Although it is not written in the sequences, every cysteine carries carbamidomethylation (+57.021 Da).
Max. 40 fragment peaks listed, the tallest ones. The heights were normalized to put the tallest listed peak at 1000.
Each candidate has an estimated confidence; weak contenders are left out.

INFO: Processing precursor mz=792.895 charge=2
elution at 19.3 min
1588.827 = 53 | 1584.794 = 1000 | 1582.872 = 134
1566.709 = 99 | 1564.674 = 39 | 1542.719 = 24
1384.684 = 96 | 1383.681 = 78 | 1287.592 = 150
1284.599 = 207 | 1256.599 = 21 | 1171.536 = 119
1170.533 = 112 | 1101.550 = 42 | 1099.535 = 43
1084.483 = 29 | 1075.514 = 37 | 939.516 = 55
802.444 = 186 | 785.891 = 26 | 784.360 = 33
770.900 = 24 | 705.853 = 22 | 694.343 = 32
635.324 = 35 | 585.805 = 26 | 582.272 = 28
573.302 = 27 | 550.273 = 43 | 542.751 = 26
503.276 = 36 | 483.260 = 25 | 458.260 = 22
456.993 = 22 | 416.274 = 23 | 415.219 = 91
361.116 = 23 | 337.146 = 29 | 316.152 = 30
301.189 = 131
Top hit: unidentified
Precursor neutral mass: 1583.775 Da

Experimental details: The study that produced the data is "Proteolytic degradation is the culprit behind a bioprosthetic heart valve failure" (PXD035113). Material from Homo sapiens was analysed. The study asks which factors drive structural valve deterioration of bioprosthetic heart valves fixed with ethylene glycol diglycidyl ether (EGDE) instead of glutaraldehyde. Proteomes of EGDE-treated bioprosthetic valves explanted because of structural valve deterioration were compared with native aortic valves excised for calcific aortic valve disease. Proteins were digested with trypsin. The measurements were made on maXis.